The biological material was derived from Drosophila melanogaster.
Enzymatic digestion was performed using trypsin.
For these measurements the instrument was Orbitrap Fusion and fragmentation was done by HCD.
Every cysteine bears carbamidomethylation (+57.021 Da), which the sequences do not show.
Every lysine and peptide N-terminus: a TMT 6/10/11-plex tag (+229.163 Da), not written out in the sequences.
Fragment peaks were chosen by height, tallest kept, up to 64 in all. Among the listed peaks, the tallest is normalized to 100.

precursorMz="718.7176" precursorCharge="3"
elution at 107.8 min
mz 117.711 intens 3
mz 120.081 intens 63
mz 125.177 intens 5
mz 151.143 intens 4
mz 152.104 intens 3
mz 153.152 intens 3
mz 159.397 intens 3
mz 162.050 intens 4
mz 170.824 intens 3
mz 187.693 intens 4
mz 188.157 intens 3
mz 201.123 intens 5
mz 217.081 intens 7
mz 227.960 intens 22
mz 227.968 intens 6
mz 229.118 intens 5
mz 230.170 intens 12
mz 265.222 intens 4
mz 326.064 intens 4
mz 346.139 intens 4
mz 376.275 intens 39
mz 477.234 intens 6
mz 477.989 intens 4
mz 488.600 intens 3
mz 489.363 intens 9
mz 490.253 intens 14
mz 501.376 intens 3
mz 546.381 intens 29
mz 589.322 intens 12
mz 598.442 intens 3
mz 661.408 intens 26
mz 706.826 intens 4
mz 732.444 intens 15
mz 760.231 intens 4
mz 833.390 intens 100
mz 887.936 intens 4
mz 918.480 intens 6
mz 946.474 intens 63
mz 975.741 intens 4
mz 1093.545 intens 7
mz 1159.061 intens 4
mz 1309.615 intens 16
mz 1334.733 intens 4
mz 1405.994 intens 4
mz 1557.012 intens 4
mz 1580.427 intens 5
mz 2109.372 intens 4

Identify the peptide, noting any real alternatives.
{"MEVEDLFTDLADGIK": "almost certain"}

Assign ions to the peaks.
F immonium = 120.081, int(EV-CO) = 201.123, int(TD) = 217.081, int(EV) = 229.118, whole tag = 230.170, y1 = 376.275, int(DLFT) = 477.234, y2 = 489.363, b2 = 490.253, y3 = 546.381, b3 = 589.322, y4 = 661.408, y5 = 732.444, b5 = 833.390, a6 = 918.480, b6 = 946.474, b7 = 1093.545, b9 = 1309.615

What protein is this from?
Karst, isoform E (kst, A8JNJ6), residues 94 to 108.

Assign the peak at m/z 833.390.
The identity of the m/z 833.390 peak is b5: the first 5 residues (MEVED), charge 1+.

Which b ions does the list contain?
b2, b3, b5, b6, b7 and b9.